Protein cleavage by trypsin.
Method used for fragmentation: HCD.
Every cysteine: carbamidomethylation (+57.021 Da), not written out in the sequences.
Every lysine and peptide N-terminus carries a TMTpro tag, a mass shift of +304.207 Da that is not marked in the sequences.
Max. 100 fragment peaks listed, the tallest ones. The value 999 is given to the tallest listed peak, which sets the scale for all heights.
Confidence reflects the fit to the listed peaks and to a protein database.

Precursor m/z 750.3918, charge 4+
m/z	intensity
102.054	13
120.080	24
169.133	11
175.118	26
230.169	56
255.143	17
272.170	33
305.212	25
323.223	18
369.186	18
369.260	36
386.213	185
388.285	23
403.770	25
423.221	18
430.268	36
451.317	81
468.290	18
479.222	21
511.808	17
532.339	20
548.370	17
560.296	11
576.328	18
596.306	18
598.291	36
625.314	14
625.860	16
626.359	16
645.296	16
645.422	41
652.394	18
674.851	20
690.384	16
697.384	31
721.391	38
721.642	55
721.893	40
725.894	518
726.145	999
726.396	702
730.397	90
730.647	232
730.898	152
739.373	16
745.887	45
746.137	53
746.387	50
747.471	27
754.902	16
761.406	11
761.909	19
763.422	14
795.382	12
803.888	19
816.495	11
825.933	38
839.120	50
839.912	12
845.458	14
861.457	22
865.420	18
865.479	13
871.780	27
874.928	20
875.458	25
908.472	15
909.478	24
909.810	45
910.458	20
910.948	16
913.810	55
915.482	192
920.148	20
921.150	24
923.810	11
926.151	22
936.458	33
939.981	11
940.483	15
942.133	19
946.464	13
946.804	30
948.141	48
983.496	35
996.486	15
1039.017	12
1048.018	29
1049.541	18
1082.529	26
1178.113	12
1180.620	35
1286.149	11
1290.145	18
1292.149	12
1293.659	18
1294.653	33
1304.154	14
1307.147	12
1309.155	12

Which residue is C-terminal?
The residue is arginine (R).

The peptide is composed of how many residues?
It contains 21 residues.

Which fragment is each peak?
102.054 [immonium E] | 175.118 [y1] | 255.143 [y2-17] | 272.170 [y2] | 305.212 [cleaved tag] | 369.186 [y3-17] | 369.260 [b1^2+] | 386.213 [y3] | 403.770 [b2-98^2+] | 468.290 [b3-98^2+] | 511.808 [b4-98^2+] | 576.328 [b5-98^2+] | 598.291 [y5] | 625.314 [b5^2+] | 674.851 [b6^2+] | 690.384 [b7-98^2+] | 725.894 [p-98^4+] | 726.145 [p-98^4+ 13C] | 726.396 [p-98^4+ 13C2] | 739.373 [b7^2+] | 745.887 [p-18^4+] | 746.137 [p-17^4+] | 746.387 [p-17^4+ 13C] | 754.902 [b8-98^2+] | 761.406 [y14^2+] | 761.909 [y14^2+ 13C] | 795.382 [b8-17^2+] | 803.888 [b8^2+] | 825.933 [y15^2+] | 861.457 [b11-98^2+] | 865.420 [y7-17] | 871.780 [b18^3+] | 874.928 [b10^2+] | 875.458 [y16^2+] | 936.458 [y8-17] | 939.981 [y17^2+] | 940.483 [y17^2+ 13C] | 983.496 [y18^2+] | 1039.017 [y19-18^2+] | 1048.018 [y19^2+] | 1049.541 [y9-17] | 1082.529 [y20-98^2+]

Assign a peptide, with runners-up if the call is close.
#1 KS[Phospho]ESEVEEAAAIIAQRPDNPR, probability 0.98

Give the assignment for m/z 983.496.
m/z 983.496 is due to y18^2+, that is, the last 18 residues (SEVEEAAAIIAQRPDNPR), charge 2+.